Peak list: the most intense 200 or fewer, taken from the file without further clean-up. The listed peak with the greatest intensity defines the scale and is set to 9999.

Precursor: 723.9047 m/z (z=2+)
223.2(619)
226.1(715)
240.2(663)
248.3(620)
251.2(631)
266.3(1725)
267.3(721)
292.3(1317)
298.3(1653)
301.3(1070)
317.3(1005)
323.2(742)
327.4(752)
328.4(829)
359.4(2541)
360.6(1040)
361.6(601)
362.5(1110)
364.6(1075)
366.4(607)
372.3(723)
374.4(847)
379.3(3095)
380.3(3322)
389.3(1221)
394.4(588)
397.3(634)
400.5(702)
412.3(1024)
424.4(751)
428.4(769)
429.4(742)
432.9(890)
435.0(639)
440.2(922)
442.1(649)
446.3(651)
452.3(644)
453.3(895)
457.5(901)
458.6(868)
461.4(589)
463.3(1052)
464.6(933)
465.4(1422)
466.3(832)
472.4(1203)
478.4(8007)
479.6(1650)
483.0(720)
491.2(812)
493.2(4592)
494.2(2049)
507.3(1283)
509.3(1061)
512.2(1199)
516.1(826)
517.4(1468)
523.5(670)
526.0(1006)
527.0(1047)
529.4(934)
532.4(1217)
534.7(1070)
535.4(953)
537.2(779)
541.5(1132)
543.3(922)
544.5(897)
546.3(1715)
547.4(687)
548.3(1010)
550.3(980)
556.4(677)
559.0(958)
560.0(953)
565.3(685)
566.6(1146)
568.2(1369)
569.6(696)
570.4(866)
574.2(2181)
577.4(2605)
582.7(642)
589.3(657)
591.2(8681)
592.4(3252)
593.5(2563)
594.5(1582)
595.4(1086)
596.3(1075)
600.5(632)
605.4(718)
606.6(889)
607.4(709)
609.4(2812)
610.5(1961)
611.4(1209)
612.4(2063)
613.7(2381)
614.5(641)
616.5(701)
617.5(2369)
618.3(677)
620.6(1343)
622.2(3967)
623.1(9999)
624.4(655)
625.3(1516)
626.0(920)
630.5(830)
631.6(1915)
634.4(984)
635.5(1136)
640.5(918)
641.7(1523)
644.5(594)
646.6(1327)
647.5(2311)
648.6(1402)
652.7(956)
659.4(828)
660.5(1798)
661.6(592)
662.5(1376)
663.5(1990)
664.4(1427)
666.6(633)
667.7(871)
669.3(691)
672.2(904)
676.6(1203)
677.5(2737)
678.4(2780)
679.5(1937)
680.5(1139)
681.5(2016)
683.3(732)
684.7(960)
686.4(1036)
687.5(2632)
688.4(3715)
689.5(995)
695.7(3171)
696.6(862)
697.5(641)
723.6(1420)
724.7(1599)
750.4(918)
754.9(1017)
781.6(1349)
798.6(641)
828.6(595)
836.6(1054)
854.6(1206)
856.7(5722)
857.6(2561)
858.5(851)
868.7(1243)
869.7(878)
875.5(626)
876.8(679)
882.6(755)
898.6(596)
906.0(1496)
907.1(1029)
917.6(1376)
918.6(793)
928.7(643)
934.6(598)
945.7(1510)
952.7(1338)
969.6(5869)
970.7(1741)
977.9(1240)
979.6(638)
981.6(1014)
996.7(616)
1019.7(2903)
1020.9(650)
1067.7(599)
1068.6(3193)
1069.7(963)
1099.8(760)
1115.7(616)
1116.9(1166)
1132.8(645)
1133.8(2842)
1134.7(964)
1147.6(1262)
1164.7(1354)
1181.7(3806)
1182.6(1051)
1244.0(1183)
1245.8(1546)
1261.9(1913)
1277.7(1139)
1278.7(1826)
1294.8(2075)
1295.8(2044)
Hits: {"GQQNYK(+6.02)EDVLIK(+6.02)": "99%"}
Mods: a heavy SILAC label on K6 and a heavy SILAC label on K12
Formula: C51[13C]12H103N17O21
Theoretical neutral mass: 1445.7917 Da
Error: +2.2 ppm
Explained intensity: 23%
Cleavages seen: 10 of 11
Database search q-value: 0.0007
From protein: Mitochondrial metal transporter 1 (MMT1, Q03218)
Position in protein: 491-502
Neutral mass: 1445.795 Da
Interpreted peaks: 478.4 [y4] | 969.6 [b8] | 856.7 [y7] | 1181.7 [b10] | 1068.6 [b9] | 695.7 [y11 2+] | 379.3 [y3] | 1019.7 [y8] | 1133.8 [y9] | 593.5 [y5] | 857.6 [y7 isotope] | 1294.8 [b11] | 1295.8 [b11 isotope] | 1261.9 [y10] | 970.7 [b8 isotope] | 266.3 [y2] | 479.6 [y4 isotope] | 1164.7 [b10-NH3] | 854.6 [b7] | 1277.7 [b11-NH3] | 1182.6 [b10 isotope] | 1134.7 [y9 isotope] | 1069.7 [b9 isotope] | 428.4 [b4] | 1020.9 [y8 isotope] | 248.3 [y2-H2O] | 1115.7 [y9-H2O] | 461.4 [y4-NH3]

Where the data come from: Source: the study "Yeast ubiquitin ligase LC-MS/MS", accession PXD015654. In terms of species, the sample is from Saccharomyces cerevisiae. Conditions of this sample: material: cells; medium: synthetic complete medium (SILAC light/heavy); time: early logarithmic phase. Cleaved with trypsin. Acquired on LTQ Orbitrap Velos with CID. Fragments were measured at unit resolution, so match them within 0.5 m/z.